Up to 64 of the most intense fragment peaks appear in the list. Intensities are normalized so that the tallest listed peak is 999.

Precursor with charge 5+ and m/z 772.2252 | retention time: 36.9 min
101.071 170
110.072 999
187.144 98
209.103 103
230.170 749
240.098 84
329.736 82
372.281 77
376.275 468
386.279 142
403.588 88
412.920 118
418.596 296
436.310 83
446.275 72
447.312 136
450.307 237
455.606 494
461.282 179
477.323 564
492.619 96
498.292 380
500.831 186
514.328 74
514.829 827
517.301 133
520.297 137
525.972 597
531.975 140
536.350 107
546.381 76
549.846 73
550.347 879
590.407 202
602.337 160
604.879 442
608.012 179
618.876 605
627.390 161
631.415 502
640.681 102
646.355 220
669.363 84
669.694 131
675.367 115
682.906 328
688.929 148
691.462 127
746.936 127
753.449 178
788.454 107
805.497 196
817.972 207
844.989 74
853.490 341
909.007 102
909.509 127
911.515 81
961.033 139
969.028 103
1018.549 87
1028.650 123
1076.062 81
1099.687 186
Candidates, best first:
  [TMT6plex]-K[TMT6plex]ALQEAHQQTLDDSQAEEDK[TMT6plex]VNTLTK[TMT6plex] (likely)
Observed mass: 3856.090 Da
Fragment ions: 101.07 = imm. Q, 110.07 = imm. H, 209.10 = internal AH, 230.17 = cleaved tag, 329.74 = b2++, 376.28 = y1, 386.28 = b3++, 412.92 = b7+++, 450.31 = b4++, 455.61 = b8+++, 477.32 = y2, 498.29 = b9+++, 514.83 = b5++, 531.98 = b10+++, 550.35 = b6++, 590.41 = y3, 602.34 = internal EDK[TMT6plex], 608.01 = b12+++, 618.88 = b7++, 631.42 = y7++, 646.36 = b13+++, 675.37 = b14+++, 682.91 = b8++, 688.93 = y8++, 691.46 = y4, 746.94 = b9++, 753.45 = y9++, 788.45 = b10-H2O++, 805.50 = y5, 817.97 = y10++, 844.99 = b11-H2O++, 853.49 = y11++, 909.01 = y12-NH3++, 909.51 = y12-NH3++ iso1, 911.52 = b12++, 961.03 = y13++, 969.03 = b13++, 1018.55 = y14++, 1028.65 = b5, 1076.06 = y15++, 1099.69 = b6

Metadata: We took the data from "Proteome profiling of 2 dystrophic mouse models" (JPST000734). The sample was obtained from Mus musculus. Recorded for this sample: strain: C57BL/6 background; material: tibialis anterior muscle; health: mixed: healthy and Duchenne muscular dystrophy models; multiplexed genotypes: wild type, mdx, mdx52 (3 mice each); fraction: IEF fraction 63. The digesting enzyme was trypsin. Data were collected with HCD fragmentation on Q Exactive.